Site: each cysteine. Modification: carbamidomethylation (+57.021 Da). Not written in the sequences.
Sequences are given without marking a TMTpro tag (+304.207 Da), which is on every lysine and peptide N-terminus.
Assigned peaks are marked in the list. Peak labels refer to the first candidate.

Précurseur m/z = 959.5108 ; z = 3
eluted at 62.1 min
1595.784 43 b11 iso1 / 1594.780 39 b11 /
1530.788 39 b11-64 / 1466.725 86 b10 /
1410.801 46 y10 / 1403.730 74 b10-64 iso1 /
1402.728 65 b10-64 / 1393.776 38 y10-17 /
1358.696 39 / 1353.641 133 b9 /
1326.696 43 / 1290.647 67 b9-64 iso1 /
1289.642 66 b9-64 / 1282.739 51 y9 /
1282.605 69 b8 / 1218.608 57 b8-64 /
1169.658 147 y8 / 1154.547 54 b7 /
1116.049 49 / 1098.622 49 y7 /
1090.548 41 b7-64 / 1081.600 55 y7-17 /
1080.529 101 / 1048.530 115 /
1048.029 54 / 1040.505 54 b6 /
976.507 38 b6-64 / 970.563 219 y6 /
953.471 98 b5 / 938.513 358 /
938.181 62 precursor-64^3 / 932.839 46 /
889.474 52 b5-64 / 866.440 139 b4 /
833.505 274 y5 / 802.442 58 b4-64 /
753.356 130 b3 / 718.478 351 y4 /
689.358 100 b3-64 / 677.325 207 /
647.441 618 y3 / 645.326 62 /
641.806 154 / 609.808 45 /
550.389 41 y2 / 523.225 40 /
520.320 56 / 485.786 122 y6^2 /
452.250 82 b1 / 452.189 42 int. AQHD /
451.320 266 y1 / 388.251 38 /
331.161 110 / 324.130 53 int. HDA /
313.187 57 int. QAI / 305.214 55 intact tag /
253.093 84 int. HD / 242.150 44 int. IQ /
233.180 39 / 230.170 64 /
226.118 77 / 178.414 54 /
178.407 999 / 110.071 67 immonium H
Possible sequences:
* M(ox)WDLSSNQAIQIAQHDAPVK (99%)
Chemical formula: C114[13C]14H204N30[15N]4O38S
Calculated monoisotopic mass: 2875.5148 Da
Precursor mass error: -1.5 ppm
Intensity explained: 61%
Bond coverage: 18 of 19
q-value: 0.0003
Order not shown by the fragments: W2-D3

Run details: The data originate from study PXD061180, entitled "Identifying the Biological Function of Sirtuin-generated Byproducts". Species: Homo sapiens. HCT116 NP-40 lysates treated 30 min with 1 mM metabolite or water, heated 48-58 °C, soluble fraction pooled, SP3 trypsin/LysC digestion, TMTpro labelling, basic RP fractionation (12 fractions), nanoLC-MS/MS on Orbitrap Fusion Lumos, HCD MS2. The proteins were cleaved with trypsin. Spectra were recorded on Orbitrap Fusion Lumos using HCD fragmentation.